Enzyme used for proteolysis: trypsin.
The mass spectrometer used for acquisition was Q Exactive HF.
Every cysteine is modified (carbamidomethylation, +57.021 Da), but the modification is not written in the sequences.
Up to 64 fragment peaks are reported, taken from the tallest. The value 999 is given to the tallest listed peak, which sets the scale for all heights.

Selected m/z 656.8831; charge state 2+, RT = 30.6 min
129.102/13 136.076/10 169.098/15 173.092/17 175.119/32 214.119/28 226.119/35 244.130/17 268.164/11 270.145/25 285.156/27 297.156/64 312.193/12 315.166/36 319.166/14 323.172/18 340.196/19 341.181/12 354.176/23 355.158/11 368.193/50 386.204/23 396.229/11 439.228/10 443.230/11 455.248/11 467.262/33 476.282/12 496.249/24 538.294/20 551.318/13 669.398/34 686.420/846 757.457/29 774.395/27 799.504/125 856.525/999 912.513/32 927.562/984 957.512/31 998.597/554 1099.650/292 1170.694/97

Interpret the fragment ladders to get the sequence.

In neutral form, the 2+ precursor at m/z 656.8831 has a mass of 1311.752 Da.

y ions in order from the C-terminus, measured from water plus a proton (19.018):
y1 175.119: +156.101 = R
y 476.282: +301.163 = a stretch of undetermined residues
y 686.420: +210.138 = maybe L/I + P; order not shown
y 799.504: +113.084 = L/I
y 856.525: +57.021 = G
y 927.562: +71.037 = A
y 998.597: +71.035 = A
y 1099.650: +101.053 = T
y 1170.694: +71.044 = A
Taking the last y ion from MH+ leaves 142.06 = a mass that would fit A + A

The b ions, taken from the N-terminus, build up from a proton (1.007):
b 214.119: +213.112 = maybe G + R, or N + V; order not shown
b 315.166: +101.047 = T
b 386.204: +71.038 = A

The steps fix [142.06 Da]ATAAGL[210.138 Da][301.163 Da]R, where a mass stands for residues that they leave open. I and L are not distinguished.

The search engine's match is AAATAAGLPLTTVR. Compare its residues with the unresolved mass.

AA weighs 142.074, for the gap of 142.06.
PL weighs 210.137, for the gap of 210.138.
TTV weighs 301.164, for the gap of 301.163.
Peptide mass: 1311.751 Da (calculated).

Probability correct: 0.99
Ion assignments: 856.53: y8; 927.56: y9; 686.42: y6; 998.60: y10; 1099.65: y11; 799.50: y7; 1170.69: y12; 297.16: b4-18; 368.19: b5-18; 315.17: b4; 226.12: int(AAT-18); 669.40: y6-17; 175.12: y1; 214.12: b3; 496.25: b7-18; 386.20: b5; 173.09: int(AT); 244.13: int(AAT); 312.19: int(PLT); 476.28: y4; 268.16: int(GLP); 439.23: b6-18